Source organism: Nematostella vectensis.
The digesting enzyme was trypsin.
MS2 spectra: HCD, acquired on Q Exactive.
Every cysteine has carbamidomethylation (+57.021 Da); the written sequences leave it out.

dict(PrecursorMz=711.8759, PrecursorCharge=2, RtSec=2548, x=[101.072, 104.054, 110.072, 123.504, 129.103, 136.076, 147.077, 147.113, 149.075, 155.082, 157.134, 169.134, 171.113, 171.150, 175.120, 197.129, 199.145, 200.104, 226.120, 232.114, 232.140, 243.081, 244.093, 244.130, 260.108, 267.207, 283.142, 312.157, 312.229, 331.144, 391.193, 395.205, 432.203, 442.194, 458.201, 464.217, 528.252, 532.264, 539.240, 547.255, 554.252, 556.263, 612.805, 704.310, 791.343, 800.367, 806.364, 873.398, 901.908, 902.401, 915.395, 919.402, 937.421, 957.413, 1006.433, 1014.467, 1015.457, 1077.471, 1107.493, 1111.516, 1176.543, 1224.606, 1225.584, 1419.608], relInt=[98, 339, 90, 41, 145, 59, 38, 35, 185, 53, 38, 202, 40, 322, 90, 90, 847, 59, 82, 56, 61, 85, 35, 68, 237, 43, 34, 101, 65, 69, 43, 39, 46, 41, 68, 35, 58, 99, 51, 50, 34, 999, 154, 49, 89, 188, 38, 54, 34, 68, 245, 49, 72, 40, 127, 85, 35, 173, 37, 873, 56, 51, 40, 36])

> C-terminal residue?
Arginine (R).

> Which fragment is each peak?
y1 +R 175.120 | y3 +SE 391.193 | y4 +H 528.252 | y7 +GSQ 800.367 | y8 +D 915.395 | y8++ 458.201 | y9 +V 1014.467 | y10 +P 1111.516 | y10++ 556.263 | y11 +I 1224.606 | y11++ 612.805 | b2 +VV 199.145 | b3 +I 312.229 | y10-H2O++ 547.255 | a2 171.150 | PV-CO internal 169.134 | PV internal 197.129 | PVD internal 312.157 | immonium Q 101.072 | immonium H 110.072

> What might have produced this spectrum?
VVIPVDGSQHSER 99%

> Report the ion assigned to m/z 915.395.
m/z 915.395 is due to y8, that is, the last 8 residues (DGSQHSER), charge 1+.

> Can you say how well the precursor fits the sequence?
m/z (calc) = 711.8704; error = +7.7 ppm.

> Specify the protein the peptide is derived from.
UspA domain-containing protein (NEMVEDRAFT_v1g236658, A7RUS8), residues 9 to 21.